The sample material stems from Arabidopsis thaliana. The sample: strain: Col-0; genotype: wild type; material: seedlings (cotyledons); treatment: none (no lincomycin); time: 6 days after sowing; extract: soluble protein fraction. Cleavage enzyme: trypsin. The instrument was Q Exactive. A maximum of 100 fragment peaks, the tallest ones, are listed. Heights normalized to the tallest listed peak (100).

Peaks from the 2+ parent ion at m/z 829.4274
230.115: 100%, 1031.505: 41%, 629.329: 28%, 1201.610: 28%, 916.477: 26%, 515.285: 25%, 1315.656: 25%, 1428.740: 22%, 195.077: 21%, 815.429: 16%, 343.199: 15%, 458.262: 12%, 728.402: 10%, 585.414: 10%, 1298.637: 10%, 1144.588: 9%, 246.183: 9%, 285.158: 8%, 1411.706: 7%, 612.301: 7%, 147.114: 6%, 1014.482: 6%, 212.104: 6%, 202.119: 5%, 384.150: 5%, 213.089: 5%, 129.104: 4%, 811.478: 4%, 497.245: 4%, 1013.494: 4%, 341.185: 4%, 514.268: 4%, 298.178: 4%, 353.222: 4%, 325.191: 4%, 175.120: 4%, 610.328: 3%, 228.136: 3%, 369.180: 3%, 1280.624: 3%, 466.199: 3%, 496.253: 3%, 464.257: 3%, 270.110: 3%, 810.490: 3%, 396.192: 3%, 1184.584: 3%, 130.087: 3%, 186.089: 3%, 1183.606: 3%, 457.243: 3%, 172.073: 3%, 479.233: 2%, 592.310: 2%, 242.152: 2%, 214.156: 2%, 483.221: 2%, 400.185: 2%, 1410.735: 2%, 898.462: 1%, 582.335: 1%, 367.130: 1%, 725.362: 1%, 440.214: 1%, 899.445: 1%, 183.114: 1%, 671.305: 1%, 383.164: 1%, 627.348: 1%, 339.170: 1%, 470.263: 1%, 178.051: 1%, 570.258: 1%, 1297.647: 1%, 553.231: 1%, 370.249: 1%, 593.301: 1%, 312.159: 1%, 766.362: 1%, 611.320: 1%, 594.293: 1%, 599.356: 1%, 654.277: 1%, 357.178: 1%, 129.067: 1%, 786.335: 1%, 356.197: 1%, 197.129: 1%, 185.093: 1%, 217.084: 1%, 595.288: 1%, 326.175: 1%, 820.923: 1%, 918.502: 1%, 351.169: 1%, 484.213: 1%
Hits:
- TQLNGLDTSVNGPDVK (confidence 99%)
Elemental formula: C69H116N20O27
Error: +5.0 ppm
Intensity explained: 82%
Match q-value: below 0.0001
Neutral mass: 1656.840 Da
Order not fixed by the main ion series: T1-Q2
Fragment ions: {"y1": 147.114, "y2": 246.183, "y4": 458.262, "y5": 515.285, "y6": 629.329, "y7": 728.402, "y8": 815.429, "y9": 916.477, "y10": 1031.505, "y11": 1144.588, "y12": 1201.610, "y13": 1315.656, "y14": 1428.740, "b2": 230.115, "b3": 343.199, "b4": 457.243, "b5": 514.268, "b6": 627.348, "b13": 1297.647, "y1-H2O": 129.104, "y1-NH3": 130.087, "y6-H2O": 611.320, "y6-NH3": 612.301, "y9-H2O": 898.462, "y9-NH3": 899.445, "y10-H2O": 1013.494, "y10-NH3": 1014.482, "y12-H2O": 1183.606, "y12-NH3": 1184.584, "y12-H2O++": 592.310, "y13-NH3": 1298.637, "y14-H2O": 1410.735, "y14-NH3": 1411.706, "b2-H2O": 212.104, "b2-NH3": 213.089, "b3-H2O": 325.191, "b3-NH3": 326.175, "b4-NH3": 440.214, "b5-H2O": 496.253, "b6-NH3": 610.328, "b13-NH3": 1280.624, "a2": 202.119, "a6": 599.356, "internal NG": 172.073, "internal QL-CO": 214.156, "internal DT": 217.084, "internal LN": 228.136, "internal QL": 242.152, "internal GPD": 270.110, "internal LNG": 285.158, "internal PDV": 312.159, "internal QLN": 356.197, "internal GPDV": 369.180, "internal NGLD": 400.185}